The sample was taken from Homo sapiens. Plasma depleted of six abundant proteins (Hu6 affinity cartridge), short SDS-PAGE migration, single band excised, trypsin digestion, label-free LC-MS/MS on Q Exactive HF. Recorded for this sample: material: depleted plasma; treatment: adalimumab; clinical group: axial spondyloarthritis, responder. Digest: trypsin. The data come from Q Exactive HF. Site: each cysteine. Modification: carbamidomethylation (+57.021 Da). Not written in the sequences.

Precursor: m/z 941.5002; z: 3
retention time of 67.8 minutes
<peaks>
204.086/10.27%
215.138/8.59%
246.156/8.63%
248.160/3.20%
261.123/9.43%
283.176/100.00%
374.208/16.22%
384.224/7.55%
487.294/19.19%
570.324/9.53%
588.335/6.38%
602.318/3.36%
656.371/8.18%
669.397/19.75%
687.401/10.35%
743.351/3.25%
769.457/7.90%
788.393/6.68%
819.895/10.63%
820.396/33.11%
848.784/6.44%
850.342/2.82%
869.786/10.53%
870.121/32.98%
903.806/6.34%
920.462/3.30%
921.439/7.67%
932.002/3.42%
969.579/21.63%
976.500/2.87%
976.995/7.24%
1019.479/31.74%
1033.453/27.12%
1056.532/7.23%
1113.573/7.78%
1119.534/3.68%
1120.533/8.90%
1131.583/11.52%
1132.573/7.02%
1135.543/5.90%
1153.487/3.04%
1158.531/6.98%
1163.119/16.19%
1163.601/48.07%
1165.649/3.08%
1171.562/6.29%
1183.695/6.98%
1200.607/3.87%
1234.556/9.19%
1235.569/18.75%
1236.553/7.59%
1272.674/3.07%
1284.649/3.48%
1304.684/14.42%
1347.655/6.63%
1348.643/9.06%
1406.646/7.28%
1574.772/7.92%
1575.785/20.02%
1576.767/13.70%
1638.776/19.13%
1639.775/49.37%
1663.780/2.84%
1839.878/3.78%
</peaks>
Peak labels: 246.156 is y2 +AR | 374.208 is y3 +Q | 487.294 is y4 +I | 602.318 is y5 +D | 1120.533 is y9 | 1235.569 is y10 +D | 1348.643 is y11 +L | 743.351 is y12^2 +H | 1639.775 is y14 +PG | 820.396 is y14^2 | 1839.878 is y16 +TV | 920.462 is y16^2 | 976.995 is y17^2 +L | 1163.601 is y20^2 +PYI | 1304.684 is y23^2 +PGK | 870.121 is y23^3 | 903.806 is y24^3 +T | 215.138 is b2 +IT | 1183.695 is b11 | 669.397 is b13^2 +PG | 1056.532 is y9-64 | 1171.562 is y10-64 | 1284.649 is y11-64 | 1575.785 is y14-64 | 788.393 is y14-64^2 | 1272.674 is y23-64^2 | 283.176 is PGK internal | 384.224 is TPGK internal | 588.335 is PYILT internal
Candidates, best first:
* ITPGKPYILTVPGHLDEM[+15.9949]Q[+0.9840]LDIQAR [probable, 95%]
Chemical formula: C126H204N32O39S
Bonds covered: 14 of 24
Residues whose order the peaks leave open: P3-K5, P6-I8, T10-V11, P12-G13, E17-L20, A24-R25